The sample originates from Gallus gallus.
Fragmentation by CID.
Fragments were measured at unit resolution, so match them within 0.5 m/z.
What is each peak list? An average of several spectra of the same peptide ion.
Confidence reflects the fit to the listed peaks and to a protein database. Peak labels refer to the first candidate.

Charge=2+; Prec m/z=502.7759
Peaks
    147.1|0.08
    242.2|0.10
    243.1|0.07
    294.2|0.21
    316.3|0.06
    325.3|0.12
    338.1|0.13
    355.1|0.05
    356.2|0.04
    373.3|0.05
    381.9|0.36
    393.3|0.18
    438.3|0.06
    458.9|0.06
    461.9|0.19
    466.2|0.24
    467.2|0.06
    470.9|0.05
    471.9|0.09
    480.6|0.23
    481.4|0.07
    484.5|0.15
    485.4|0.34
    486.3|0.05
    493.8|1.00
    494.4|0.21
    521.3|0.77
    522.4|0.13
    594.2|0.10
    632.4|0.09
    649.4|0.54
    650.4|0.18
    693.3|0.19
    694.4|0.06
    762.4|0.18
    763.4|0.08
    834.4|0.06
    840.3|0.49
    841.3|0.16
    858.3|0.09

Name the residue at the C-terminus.
The residue is lysine (K).

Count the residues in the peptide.
8 amino acid residues.

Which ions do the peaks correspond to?
147.1 y(1) +K, 294.2 y(2) +M[+15.9949], 393.3 y(3) +V, 521.3 y(4) +Q, 649.4 y(5) +Q, 325.3 y(5)++, 762.4 y(6) +L, 381.9 y(6)++, 438.3 y(7)++ +L, 632.4 y(5)-NH3, 493.8 precursor-H2O++, 522.4 y(4) isotope, 650.4 y(5) isotope, 763.4 y(6) isotope

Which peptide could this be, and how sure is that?
ELLQQVM[+15.9949]K (confidence 0.99)

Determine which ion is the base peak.
The signal at m/z 493.8 is annotated precursor-H2O++: the whole peptide after loss of water.